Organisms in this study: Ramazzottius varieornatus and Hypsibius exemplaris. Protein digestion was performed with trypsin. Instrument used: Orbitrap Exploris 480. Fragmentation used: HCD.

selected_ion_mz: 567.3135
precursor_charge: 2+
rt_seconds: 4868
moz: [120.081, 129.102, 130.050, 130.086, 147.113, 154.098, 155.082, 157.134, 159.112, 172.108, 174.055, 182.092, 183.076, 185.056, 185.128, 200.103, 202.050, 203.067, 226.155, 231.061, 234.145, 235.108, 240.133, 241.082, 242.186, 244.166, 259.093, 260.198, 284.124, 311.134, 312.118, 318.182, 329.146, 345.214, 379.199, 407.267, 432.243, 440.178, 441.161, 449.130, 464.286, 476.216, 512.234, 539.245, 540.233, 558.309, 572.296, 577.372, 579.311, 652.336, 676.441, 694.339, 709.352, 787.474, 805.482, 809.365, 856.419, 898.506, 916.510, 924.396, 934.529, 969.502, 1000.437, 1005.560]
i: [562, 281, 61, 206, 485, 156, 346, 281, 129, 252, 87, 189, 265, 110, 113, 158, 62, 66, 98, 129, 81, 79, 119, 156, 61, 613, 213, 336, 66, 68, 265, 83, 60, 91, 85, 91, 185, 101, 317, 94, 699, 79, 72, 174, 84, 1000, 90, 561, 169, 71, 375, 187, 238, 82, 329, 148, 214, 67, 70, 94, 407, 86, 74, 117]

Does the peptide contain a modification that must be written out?
The answer is no.

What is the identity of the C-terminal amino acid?
That is lysine (K).

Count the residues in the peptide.
It has 10 residues.

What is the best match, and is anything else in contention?
QAEEVIGFLK
Conf.: very high

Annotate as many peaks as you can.
F immonium at 120.081 | y1-H2O+ at 129.102 | y1-NH3+ at 130.086 | y1+ at 147.113 | a2+ at 172.108 | b2-H2O+ at 182.092 | b2-NH3+ at 183.076 | b2+ at 200.103 | int(EE-H2O) at 241.082 | y2-H2O+ at 242.186 | int(EE) at 259.093 | y2+ at 260.198 | b3-H2O+ at 311.134 | b3-NH3+ at 312.118 | int(IGF) at 318.182 | b3+ at 329.146 | y3+ at 407.267 | b4-H2O+ at 440.178 | b4-NH3+ at 441.161 | y4+ at 464.286 | b5-H2O+ at 539.245 | b5-NH3+ at 540.233 | precursor-H2O++ at 558.309 | y5+ at 577.372 | b6-H2O+ at 652.336 | y6+ at 676.441 | b7-H2O+ at 709.352 | y7-H2O+ at 787.474 | y7+ at 805.482 | b8-H2O+ at 856.419 | y8-H2O+ at 916.510 | y8+ at 934.529 | b9-H2O+ at 969.502 | y9+ at 1005.560

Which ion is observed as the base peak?
The ion precursor-H2O++ gives the peak at m/z 558.309; it corresponds to the whole peptide after loss of water.

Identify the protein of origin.
Triosephosphate isomerase (RvY_15542-1, A0A1D1VWH4, Ramazzottius varieornatus), residues 21 to 30.

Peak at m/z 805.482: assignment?
What appears at m/z 805.482 is y7+, namely the last 7 residues (EVIGFLK), charge 1+.